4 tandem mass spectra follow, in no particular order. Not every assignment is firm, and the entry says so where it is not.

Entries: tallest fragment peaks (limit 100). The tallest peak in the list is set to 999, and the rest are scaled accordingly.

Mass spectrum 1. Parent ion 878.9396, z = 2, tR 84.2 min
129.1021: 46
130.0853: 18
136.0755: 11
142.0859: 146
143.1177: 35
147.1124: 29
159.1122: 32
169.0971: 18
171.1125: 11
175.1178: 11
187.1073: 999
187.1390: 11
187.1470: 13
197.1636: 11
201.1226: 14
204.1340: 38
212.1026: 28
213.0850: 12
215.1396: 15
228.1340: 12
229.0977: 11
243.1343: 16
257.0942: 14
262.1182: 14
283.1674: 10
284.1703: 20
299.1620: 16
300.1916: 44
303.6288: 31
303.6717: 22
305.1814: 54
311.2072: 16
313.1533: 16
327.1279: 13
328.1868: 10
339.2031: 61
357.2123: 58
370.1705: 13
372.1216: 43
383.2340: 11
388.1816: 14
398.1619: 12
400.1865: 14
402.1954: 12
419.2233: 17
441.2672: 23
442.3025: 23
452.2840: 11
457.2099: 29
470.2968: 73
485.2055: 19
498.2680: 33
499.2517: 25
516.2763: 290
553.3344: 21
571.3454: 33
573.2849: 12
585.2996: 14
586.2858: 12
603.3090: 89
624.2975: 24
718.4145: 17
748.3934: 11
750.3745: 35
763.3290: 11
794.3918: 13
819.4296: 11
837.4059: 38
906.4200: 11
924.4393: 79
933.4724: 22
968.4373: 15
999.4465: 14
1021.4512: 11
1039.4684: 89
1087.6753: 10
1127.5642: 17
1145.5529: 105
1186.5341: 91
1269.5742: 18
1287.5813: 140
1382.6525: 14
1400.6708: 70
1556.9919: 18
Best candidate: GLK[Carboxymethyl]LTFDSSFSPNTGK
Probability: 75%
Next best: none found
Peak identities: 129.1021 = y1-H2O | 130.0853 = y1-NH3 | 143.1177 = a2 | 147.1124 = y1 | 171.1125 = b2 | 187.1073 = y2-NH3 | 204.1340 = y2 | 212.1026 = int. PN | 215.1396 = int. LT | 300.1916 = int. LK[Carboxymethyl] | 305.1814 = y3 | 339.2031 = b3-H2O | 357.2123 = b3 | 370.1705 = int. PNTG | 402.1954 = y4-NH3 | 419.2233 = y4 | 442.3025 = a4 | 452.2840 = b4-H2O | 470.2968 = b4 | 498.2680 = y5-H2O | 499.2517 = y5-NH3 | 516.2763 = y5 | 553.3344 = b5-H2O | 571.3454 = b5 | 585.2996 = y6-H2O | 586.2858 = y6-NH3 | 603.3090 = y6 | 718.4145 = b6 | 750.3745 = y7 | 837.4059 = y8 | 924.4393 = y9 | 1021.4512 = y10-H2O | 1039.4684 = y10 | 1186.5341 = y11 | 1269.5742 = y12-H2O | 1287.5813 = y12 | 1382.6525 = y13-H2O | 1400.6708 = y13

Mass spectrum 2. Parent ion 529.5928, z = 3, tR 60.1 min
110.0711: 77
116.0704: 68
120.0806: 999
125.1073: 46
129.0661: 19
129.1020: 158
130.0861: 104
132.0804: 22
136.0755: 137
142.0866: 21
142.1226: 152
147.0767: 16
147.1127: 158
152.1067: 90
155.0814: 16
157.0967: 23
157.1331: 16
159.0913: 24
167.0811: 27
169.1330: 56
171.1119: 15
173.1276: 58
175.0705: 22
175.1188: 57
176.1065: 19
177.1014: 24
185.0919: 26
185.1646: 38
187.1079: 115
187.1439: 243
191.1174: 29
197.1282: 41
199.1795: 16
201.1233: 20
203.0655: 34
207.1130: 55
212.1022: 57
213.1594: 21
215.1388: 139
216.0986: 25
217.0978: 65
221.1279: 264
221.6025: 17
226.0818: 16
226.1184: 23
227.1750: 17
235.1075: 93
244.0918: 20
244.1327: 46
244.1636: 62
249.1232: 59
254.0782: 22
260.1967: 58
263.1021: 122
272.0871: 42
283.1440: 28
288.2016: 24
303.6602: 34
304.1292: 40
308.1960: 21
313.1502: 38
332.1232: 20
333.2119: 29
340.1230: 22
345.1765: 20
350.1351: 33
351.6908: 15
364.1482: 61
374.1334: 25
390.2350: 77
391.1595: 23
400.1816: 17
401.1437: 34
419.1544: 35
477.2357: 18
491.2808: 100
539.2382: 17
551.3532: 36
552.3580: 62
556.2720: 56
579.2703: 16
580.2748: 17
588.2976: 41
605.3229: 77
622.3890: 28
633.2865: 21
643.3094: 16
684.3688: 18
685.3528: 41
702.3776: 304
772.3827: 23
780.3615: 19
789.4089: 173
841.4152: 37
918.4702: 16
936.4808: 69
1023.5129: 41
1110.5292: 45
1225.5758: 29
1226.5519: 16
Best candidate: LTFDSSFSPNTGK[Carboxymethyl]K
Probability: 75%
Next best: none found
Peak identities: 120.0806 = imm. F | 129.1020 = y1-H2O | 130.0861 = y1-NH3 | 147.0767 = int. SS-CO | 147.1127 = y1 | 157.0967 = int. SP-CO | 167.0811 = int. SP-H2O | 175.0705 = int. SS | 185.0919 = int. SP | 187.1079 = y3-NH3++ | 187.1439 = a2 | 197.1282 = b2-H2O | 203.0655 = int. DS | 207.1130 = int. SF-CO | 212.1022 = int. PN | 215.1388 = b2 | 216.0986 = int. NT | 217.0978 = int. SF-H2O | 221.1279 = int. TF-CO | 235.1075 = int. SF | 249.1232 = int. TF | 263.1021 = int. FD | 313.1502 = int. PNT | 332.1232 = int. FDS-H2O | 333.2119 = y2 | 345.1765 = int. TGK[Carboxymethyl] | 350.1351 = int. FDS | 351.6908 = y6++ | 364.1482 = int. TFD | 390.2350 = y3 | 400.1816 = int. SPNT | 477.2357 = b4 | 491.2808 = y4 | 556.2720 = int. PNTGK[Carboxymethyl] | 588.2976 = y5-NH3 | 605.3229 = y5 | 633.2865 = b6-H2O | 684.3688 = y6-H2O | 685.3528 = y6-NH3 | 702.3776 = y6 | 772.3827 = y7-NH3 | 780.3615 = b7-H2O | 789.4089 = y7 | 918.4702 = y8-H2O | 936.4808 = y8 | 1023.5129 = y9 | 1110.5292 = y10 | 1225.5758 = y11

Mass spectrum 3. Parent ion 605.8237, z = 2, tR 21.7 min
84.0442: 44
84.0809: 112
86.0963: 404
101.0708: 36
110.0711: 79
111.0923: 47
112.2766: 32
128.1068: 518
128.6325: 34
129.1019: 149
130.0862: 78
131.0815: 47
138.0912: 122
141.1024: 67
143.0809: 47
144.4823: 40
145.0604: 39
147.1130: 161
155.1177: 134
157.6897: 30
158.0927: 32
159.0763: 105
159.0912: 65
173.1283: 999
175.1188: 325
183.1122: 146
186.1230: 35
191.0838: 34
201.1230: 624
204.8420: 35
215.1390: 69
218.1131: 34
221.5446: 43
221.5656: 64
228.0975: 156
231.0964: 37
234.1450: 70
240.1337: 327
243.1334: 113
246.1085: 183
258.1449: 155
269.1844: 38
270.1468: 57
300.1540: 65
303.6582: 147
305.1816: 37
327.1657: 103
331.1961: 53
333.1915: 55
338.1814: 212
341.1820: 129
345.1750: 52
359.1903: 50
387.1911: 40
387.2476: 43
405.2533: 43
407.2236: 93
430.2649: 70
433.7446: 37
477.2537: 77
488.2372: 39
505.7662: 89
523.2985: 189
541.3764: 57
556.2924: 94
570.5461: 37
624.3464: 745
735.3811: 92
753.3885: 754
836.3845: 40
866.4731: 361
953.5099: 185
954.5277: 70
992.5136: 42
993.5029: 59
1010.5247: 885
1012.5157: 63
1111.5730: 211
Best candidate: VTGSLETK[Carbamidomethyl]YR
Probability: 90%
Next best: none found
Bonds covered: 9 of 9 | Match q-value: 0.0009
Peak identities: 84.0442 = imm. E-H2O | 86.0963 = imm. L/I | 131.0815 = int. TG-CO | 145.0604 = int. GS | 158.0927 = y1-NH3 | 159.0763 = int. TG | 173.1283 = a2 | 175.1188 = y1 | 183.1122 = b2-H2O | 201.1230 = b2 | 215.1390 = int. LE-CO | 228.0975 = int. TGS-H2O | 231.0964 = int. ET | 240.1337 = b3-H2O | 243.1334 = int. LE | 246.1085 = int. TGS | 258.1449 = b3 | 327.1657 = b4-H2O | 338.1814 = y2 | 345.1750 = b4 | 359.1903 = int. TGSL | 433.7446 = y6++ | 477.2537 = y7++ | 505.7662 = y8++ | 523.2985 = y3 | 556.2924 = y9++ | 624.3464 = y4 | 735.3811 = y5-H2O | 753.3885 = y5 | 866.4731 = y6 | 953.5099 = y7 | 992.5136 = y8-H2O | 993.5029 = y8-NH3 | 1010.5247 = y8 | 1111.5730 = y9

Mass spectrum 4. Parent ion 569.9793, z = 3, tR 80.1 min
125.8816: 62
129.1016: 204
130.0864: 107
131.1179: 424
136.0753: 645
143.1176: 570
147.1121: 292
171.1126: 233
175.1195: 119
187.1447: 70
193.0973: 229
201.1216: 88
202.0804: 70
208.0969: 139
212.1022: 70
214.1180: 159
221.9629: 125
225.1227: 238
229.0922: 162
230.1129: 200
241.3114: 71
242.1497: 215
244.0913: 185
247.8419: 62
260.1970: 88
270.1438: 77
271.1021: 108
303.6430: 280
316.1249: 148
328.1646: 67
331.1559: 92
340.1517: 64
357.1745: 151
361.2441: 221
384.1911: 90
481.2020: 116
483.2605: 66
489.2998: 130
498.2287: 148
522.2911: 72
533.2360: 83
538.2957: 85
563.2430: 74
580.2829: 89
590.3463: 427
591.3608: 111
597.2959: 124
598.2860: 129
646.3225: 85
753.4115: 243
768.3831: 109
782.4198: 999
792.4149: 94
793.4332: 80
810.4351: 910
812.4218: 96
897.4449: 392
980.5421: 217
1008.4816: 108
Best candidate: VNNSSLIGLGYTQTLK
Probability: 99%
Next best: none found
Bonds covered: 10 of 15 | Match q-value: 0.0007
Peak identities: 129.1016 = y1-H2O | 130.0864 = y1-NH3 | 136.0753 = imm. Y | 147.1121 = y1 | 214.1180 = b2 | 260.1970 = y2 | 316.1249 = int. NNS | 328.1646 = b3 | 361.2441 = y3 | 489.2998 = y4 | 590.3463 = y5 | 597.2959 = b6-H2O | 598.2860 = b6-NH3 | 753.4115 = y6 | 768.3831 = b8-NH3 | 792.4149 = y7-H2O | 810.4351 = y7 | 980.5421 = y9

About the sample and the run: Organisms in this study: Caenorhabditis elegans and Homo sapiens. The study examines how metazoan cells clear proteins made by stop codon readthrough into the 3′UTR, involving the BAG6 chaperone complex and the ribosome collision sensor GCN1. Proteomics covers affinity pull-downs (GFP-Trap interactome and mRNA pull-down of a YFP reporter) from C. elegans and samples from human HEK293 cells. Digestion of the proteins employed trypsin. These are HCD spectra acquired on Q Exactive HF.